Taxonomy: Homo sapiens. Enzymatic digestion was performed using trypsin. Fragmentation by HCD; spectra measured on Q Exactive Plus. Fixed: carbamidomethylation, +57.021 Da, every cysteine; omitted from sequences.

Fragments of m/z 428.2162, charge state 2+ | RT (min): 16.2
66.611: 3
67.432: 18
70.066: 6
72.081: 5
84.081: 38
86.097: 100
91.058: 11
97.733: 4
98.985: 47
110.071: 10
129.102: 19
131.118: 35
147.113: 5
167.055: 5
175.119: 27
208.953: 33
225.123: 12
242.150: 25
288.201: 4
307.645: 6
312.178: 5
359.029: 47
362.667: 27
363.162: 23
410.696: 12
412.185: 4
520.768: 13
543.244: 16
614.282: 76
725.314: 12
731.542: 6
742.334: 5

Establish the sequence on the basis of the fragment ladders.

The precursor ion (m/z 428.2162, charge 2+) has a neutral mass of 854.418 Da.

y series, read from the C-terminus, beginning at water plus a proton (19.018):
y1 175.119: +156.101 = R
y2 312.178: +137.059 = H
y4 543.244: +231.066 = perhaps A + C(+57.02) (order unknown)
y5 614.282: +71.038 = A
y6 742.334: +128.052 = Q
From the last y ion to the intact peptide (MH+): 113.09 = L/I

These singly charged ions give only part of the sequence: LQA[gap 231.066]HR. L stands for leucine or isoleucine, which have the same mass.

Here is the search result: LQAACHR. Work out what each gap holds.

The gap of 231.066 is AC[+57.0215], calculated 231.068.
Whole peptide: calculated 854.418 Da, measured 854.418.

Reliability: 0.99
Peaks accounted for: 175.119 [y1 +R] | 312.178 [y2 +H] | 543.244 [y4 +AC] | 614.282 [y5 +A] | 307.645 [y5²⁺] | 742.334 [y6 +Q] | 242.150 [b2 +LQ] | 725.314 [y6-NH3] | 363.162 [y6-NH3²⁺] | 225.123 [b2-NH3] | 86.097 [Imm-L/I] | 110.071 [Imm-H]